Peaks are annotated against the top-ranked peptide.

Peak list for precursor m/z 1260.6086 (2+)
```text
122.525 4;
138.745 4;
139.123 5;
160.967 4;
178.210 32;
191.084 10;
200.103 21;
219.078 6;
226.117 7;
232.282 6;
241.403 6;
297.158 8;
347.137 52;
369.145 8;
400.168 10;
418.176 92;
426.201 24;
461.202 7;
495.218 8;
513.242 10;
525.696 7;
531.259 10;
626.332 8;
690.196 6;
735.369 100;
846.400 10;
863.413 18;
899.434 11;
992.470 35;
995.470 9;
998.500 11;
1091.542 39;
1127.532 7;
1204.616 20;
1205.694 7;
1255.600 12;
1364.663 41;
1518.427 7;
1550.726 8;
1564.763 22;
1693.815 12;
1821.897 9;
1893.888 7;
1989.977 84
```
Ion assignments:
mz,ion
735.369,y7+
863.413,y8+
992.470,y9+
1091.542,y10+
1204.616,y11+
1364.663,y12+
1564.763,y14+
1693.815,y15+
1821.897,y17+
1989.977,y19+
995.470,y19++
219.078,b2+
347.137,b3+
418.176,b4+
531.259,b5+
846.400,y8-NH3+
400.168,b4-H2O+
513.242,b5-H2O+
191.084,a2+
200.103,int(QA)
226.117,int(QP)
297.158,int(PAGA)
426.201,int(PAGAE)
461.202,int(PFES)
Matches:
  SMQALPAGAESLC(cam)IVEQPFESGAK, 99%
Calculated monoisotopic mass: 2519.2036 Da
Matched intensity: 80%
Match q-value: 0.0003

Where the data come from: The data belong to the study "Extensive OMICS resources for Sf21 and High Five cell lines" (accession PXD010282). Species listed for the study: Spodoptera frugiperda and Trichoplusia ni. The sample: strain: High Five; material: cells; extract: tryptic peptides, high pH reversed-phase prefractionated; method: MaxQuant Andromeda peak list, HCD FTMS. The peptides result from digestion with trypsin. These are deconvoluted peaks, so an ion of higher charge, the precursor included, can appear at its 1+ m/z.